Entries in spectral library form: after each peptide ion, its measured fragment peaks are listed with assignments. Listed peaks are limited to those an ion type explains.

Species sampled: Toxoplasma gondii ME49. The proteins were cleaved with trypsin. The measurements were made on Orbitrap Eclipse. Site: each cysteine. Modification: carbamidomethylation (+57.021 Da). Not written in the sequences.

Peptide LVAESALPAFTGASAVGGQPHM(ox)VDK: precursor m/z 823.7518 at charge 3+
mz:1785.8594 ab:33 (y18)
mz:1470.6957 ab:23 (y15)
mz:1369.6632 ab:40 (y14)
mz:1241.5974 ab:26 (y12)
mz:1154.5648 ab:27 (y11)
mz:1129.0519 ab:16 (y23^2)
mz:1083.5260 ab:45 (y10)
mz:1019.5316 ab:17 (y10-CH4SO)
mz:985.4928 ab:13 (y20^2)
mz:984.4583 ab:59 (y9)
mz:949.9745 ab:21 (y19^2)
mz:927.4284 ab:17 (y8)
mz:920.4634 ab:23 (y9-CH4SO)
mz:893.4369 ab:100 (y18^2)
mz:884.9190 ab:11 (y18-NH3^2)
mz:861.4363 ab:41 (y18-CH4SO^2)
mz:809.3875 ab:13 (y16^2)
mz:742.3570 ab:60 (y6)
mz:685.3260 ab:15 (y14^2)
mz:678.3629 ab:21 (y6-CH4SO)
mz:571.3107 ab:18 (b6)
mz:545.2726 ab:10 (internal-PAFTGA)
mz:417.2172 ab:14 (internal-PAFT)
mz:353.2198 ab:11 (internal-ALPA)
mz:316.1666 ab:11 (internal-PAF)
mz:288.1194 ab:23 (internal-AES)
mz:284.1977 ab:24 (b3)
mz:272.1606 ab:12 (internal-SAL)
mz:270.1095 ab:22 (internal-AES-H2O)
mz:254.1504 ab:11 (internal-SAL-H2O)
mz:213.1600 ab:55 (b2)
mz:201.0868 ab:11 (internal-AE)
mz:185.1649 ab:69 (a2)
mz:169.0978 ab:19 (internal-PA)
mz:120.0808 ab:15 (imm. F)
Reliability: 0.99

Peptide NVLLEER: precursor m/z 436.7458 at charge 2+
mz:758.4386 ab:3 (y6)
mz:659.3724 ab:100 (y5)
mz:642.3446 ab:3 (y5-NH3)
mz:641.3632 ab:1 (y5-H2O)
mz:546.2889 ab:39 (y4)
mz:529.2623 ab:3 (y4-NH3)
mz:433.2049 ab:13 (y3)
mz:416.1779 ab:2 (y3-NH3)
mz:415.1947 ab:2 (y3-H2O)
mz:327.2033 ab:5 (b3)
mz:309.1936 ab:1 (b3-H2O)
mz:304.1621 ab:24 (y2)
mz:287.1354 ab:4 (y2-NH3)
mz:243.1339 ab:2 (internal-LE)
mz:227.1754 ab:3 (internal-LL)
mz:215.1396 ab:2 (internal-LE-CO)
mz:214.1190 ab:19 (b2)
mz:213.1600 ab:1 (internal-VL)
mz:199.1806 ab:4 (internal-LL-CO)
mz:186.1238 ab:83 (a2)
mz:185.1650 ab:4 (internal-VL-CO)
mz:175.1191 ab:20 (y1)
mz:158.0924 ab:4 (y1-NH3)
mz:112.0866 ab:2 (imm. R-NH3)
mz:102.0549 ab:2 (imm. E)
mz:87.0551 ab:3 (a1)
mz:86.0963 ab:21 (imm. L/I)
mz:84.0442 ab:2 (imm. E-H2O)
Reliability: 0.99

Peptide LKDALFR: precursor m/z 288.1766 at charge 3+
mz:621.3336 ab:9 (y5)
mz:506.3077 ab:8 (y4)
mz:435.2714 ab:5 (y3)
mz:428.2501 ab:2 (b4)
mz:400.2545 ab:5 (a4)
mz:357.2128 ab:5 (b3)
mz:340.1868 ab:7 (b3-NH3)
mz:339.2034 ab:2 (b3-H2O)
mz:322.1874 ab:68 (y2)
mz:315.1665 ab:5 (internal-KDA)
mz:305.1610 ab:18 (y2-NH3)
mz:244.1295 ab:3 (internal-KD)
mz:242.1866 ab:3 (b2)
mz:225.1603 ab:3 (b2-NH3)
mz:187.0714 ab:4 (internal-DA)
mz:175.1191 ab:85 (y1)
mz:159.0764 ab:7 (internal-DA-CO)
mz:158.0923 ab:23 (y1-NH3)
mz:157.1084 ab:3 (y1-H2O)
mz:120.0808 ab:60 (imm. F)
mz:112.0867 ab:6 (imm. R-NH3)
mz:88.0393 ab:4 (imm. D)
mz:86.0964 ab:100 (imm. L/I)
mz:84.0807 ab:61 (imm. K-NH3)
Reliability: 0.98

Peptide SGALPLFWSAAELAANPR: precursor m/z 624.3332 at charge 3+
mz:1333.6691 ab:13 (y12 13C)
mz:1332.6680 ab:12 (y12)
mz:1230.6171 ab:8 (b12)
mz:1185.5990 ab:21 (y11)
mz:1101.5667 ab:5 (b11)
mz:1030.5383 ab:4 (b10)
mz:999.5191 ab:33 (y10)
mz:981.5104 ab:4 (y10-H2O)
mz:959.5000 ab:4 (b9)
mz:941.4908 ab:3 (b9-H2O)
mz:912.4883 ab:24 (y9)
mz:872.4623 ab:4 (b8)
mz:841.4512 ab:31 (y8)
mz:770.4158 ab:39 (y7)
mz:752.4061 ab:5 (y7-H2O)
mz:702.3645 ab:4 (internal-PLFWSA)
mz:686.3865 ab:10 (b7)
mz:641.3733 ab:57 (y6)
mz:631.3251 ab:7 (internal-PLFWS)
mz:544.2924 ab:9 (internal-PLFW)
mz:539.3200 ab:6 (b6)
mz:528.2896 ab:100 (y5)
mz:457.2523 ab:64 (y4)
mz:426.2345 ab:6 (b5)
mz:386.2151 ab:19 (y3)
mz:369.1902 ab:7 (y3-NH3)
mz:358.2135 ab:20 (internal-PLF)
mz:334.1551 ab:4 (internal-FW)
mz:329.1830 ab:12 (b4)
mz:306.1610 ab:4 (internal-FW-CO)
mz:301.1878 ab:13 (a4)
mz:272.1720 ab:20 (y2)
mz:255.1455 ab:17 (y2-NH3)
mz:216.0981 ab:64 (b3)
mz:211.1443 ab:26 (internal-LP)
mz:201.0869 ab:7 (internal-AE)
mz:185.1293 ab:3 (internal-AL)
mz:183.1494 ab:17 (internal-LP-CO)
mz:175.1192 ab:10 (y1)
mz:159.0916 ab:19 (imm. W)
mz:157.1333 ab:4 (internal-AL-CO)
mz:145.0609 ab:17 (b2)
mz:143.0818 ab:4 (internal-AA)
mz:120.0807 ab:14 (imm. F)
Reliability: 0.99

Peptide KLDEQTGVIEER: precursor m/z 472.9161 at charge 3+
mz:871.4514 ab:10 (b8)
mz:803.4237 ab:9 (y7)
mz:772.3826 ab:18 (b7)
mz:754.3757 ab:10 (b7-H2O)
mz:702.3782 ab:38 (y6)
mz:645.3577 ab:18 (y5)
mz:546.2886 ab:100 (y4)
mz:486.2599 ab:8 (b4)
mz:433.2045 ab:62 (y3)
mz:415.1943 ab:9 (y3-H2O)
mz:349.1780 ab:24 (b6-H2O^2)
mz:304.1617 ab:39 (y2)
mz:273.6474 ab:9 (y4^2)
mz:258.1441 ab:11 (internal-TGV)
mz:175.1189 ab:60 (y1)
mz:101.0707 ab:35 (imm. Q)
Reliability: 0.99

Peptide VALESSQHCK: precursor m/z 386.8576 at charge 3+
mz:875.3678 ab:72 (y7)
mz:858.3453 ab:7 (y7-NH3)
mz:857.3591 ab:32 (y7-H2O)
mz:746.3259 ab:95 (y6)
mz:728.3155 ab:7 (y6-H2O)
mz:659.2931 ab:30 (y5)
mz:555.2360 ab:15 (y4-NH3)
mz:554.2507 ab:10 (y4-H2O)
mz:494.7308 ab:9 (y8^2)
mz:444.2035 ab:49 (y3)
mz:440.1900 ab:15 (internal-SSQH)
mz:438.1883 ab:12 (y7^2)
mz:429.1840 ab:30 (y7-H2O^2)
mz:373.6670 ab:16 (y6^2)
mz:307.1445 ab:45 (y2)
mz:298.0979 ab:21 (internal-HC)
mz:243.1344 ab:22 (internal-LE)
mz:215.1396 ab:41 (internal-LE-CO)
mz:185.1290 ab:33 (internal-AL)
mz:171.1130 ab:23 (b2)
mz:157.1337 ab:100 (internal-AL-CO)
mz:147.1129 ab:12 (y1)
mz:143.1181 ab:48 (a2)
mz:130.0864 ab:11 (y1-NH3)
mz:129.1021 ab:28 (y1-H2O)
mz:110.0712 ab:23 (imm. H)
mz:102.0549 ab:16 (imm. E)
mz:86.0963 ab:69 (imm. L/I)
mz:84.0807 ab:17 (imm. K-NH3)
mz:84.0443 ab:17 (imm. E-H2O)
Reliability: 0.99